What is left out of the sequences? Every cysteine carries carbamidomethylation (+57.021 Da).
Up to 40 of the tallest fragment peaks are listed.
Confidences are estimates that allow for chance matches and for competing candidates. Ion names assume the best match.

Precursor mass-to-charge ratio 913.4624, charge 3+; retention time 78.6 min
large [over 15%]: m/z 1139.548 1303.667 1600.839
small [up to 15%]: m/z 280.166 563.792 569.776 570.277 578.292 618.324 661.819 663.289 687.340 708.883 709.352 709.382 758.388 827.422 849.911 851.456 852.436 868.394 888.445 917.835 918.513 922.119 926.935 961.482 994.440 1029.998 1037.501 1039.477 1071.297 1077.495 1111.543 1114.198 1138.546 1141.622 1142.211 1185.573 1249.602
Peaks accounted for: 1303.67 is y11, 708.88 is y12 2+, 1600.84 is y14, 851.46 is y15 2+, 1037.50 is b10, 1138.55 is b11, 961.48 is y8-NH3, 709.38 is y12 2+ M+1
Plausible peptides:
  YITDM(+15.99)GGIAVTPSIPEVQQEFASLR - 0.60
  another sequence or form - 0.40
Precursor neutral mass: 2737.365 Da

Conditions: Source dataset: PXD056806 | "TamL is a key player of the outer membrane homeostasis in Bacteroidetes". Species sampled: Flavobacterium johnsoniae. Recorded for this sample: medium: CYE medium. Protein cleavage by trypsin. Acquisition instrument: timsTOF Pro.